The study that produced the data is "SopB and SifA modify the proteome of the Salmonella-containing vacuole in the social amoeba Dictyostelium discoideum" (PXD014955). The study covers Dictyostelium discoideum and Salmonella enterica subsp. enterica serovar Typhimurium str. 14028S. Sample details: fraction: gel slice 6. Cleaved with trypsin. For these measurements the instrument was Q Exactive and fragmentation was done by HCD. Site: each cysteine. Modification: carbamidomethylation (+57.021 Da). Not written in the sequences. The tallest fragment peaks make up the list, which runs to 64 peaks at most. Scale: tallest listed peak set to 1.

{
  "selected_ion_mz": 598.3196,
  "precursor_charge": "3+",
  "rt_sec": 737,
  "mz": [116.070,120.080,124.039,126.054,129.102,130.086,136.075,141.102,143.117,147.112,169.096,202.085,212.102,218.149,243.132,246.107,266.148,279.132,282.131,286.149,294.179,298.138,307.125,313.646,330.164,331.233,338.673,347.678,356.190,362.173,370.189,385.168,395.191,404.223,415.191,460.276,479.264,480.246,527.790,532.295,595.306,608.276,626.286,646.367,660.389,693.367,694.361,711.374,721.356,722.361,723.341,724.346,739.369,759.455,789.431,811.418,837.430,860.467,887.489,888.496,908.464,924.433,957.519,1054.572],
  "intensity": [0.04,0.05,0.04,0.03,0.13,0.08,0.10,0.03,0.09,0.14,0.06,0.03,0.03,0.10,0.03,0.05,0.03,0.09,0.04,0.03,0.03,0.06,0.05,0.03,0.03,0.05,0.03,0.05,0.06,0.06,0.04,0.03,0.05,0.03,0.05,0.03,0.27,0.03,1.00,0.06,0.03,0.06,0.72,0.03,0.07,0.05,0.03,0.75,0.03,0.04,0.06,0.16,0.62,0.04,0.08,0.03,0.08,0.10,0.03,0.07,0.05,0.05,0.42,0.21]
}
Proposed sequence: EREPNIPPAESLEIAK, probability 99%
Intensity explained: 77%
Bond coverage: 12 of 15
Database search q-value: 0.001
Species: Dictyostelium discoideum
Neutral mass: 1791.937 Da
Order not shown by the fragments: E1-R2, P4-N5, S11-L12
Matched peaks: y10²⁺ at 527.790, a6 at 711.374, b5 at 626.286, b6 at 739.369, y9 at 957.519, y9²⁺ at 479.264, y10 at 1054.572, y1 at 147.112, y1-H2O at 129.102, y8 at 860.467, y2 at 218.149, y1-NH3 at 130.086, y7 at 789.431, y6 at 660.389, internal-PA at 169.096, b13-NH3²⁺ at 723.341, internal-PAE at 298.138, b5-H2O at 608.276, b3 at 415.191, y3 at 331.233, internal-PPAE at 395.191, b6²⁺ at 370.189, internal-PPA at 266.148, b6-H2O at 721.356, b5²⁺ at 313.646, b2 at 286.149, internal-ESL at 330.164, y4 at 460.276, internal-PN at 212.102, internal-PA-CO at 141.102, internal-PAES at 385.168, internal-LE at 243.132, internal-PPAESL at 595.306